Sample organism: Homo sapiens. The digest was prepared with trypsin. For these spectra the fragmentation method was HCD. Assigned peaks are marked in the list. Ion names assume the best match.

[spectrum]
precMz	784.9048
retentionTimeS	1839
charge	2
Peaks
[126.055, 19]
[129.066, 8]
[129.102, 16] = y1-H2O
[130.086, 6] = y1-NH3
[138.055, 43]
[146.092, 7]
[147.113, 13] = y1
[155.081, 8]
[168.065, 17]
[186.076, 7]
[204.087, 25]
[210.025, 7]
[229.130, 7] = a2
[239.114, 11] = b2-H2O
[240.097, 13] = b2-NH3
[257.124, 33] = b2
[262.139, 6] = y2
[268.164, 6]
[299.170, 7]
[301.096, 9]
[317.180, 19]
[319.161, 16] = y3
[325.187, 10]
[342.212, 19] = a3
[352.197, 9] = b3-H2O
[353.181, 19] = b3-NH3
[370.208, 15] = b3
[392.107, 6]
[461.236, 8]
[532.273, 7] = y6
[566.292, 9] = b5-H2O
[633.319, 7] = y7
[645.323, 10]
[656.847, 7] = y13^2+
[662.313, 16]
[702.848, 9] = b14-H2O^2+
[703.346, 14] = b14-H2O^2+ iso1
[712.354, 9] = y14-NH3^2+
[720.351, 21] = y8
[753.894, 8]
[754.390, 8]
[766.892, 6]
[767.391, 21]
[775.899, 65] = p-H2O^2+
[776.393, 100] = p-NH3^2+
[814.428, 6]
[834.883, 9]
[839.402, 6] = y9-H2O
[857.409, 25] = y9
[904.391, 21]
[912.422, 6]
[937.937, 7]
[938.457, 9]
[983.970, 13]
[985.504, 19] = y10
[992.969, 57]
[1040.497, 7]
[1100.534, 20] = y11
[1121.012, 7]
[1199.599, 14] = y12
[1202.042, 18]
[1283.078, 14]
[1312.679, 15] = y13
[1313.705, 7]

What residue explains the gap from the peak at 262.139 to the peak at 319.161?
The separation is 57.022, consistent with glycine (G) at residue mass 57.021.

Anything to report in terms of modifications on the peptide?
No modifications to list.

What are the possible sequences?
1. QQLVDKHSTGGVGDK - 99%

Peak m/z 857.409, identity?
m/z 857.409 is assigned as y9, that is, the last 9 residues (HSTGGVGDK), charge 1+.

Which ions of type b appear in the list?
b2 and b3.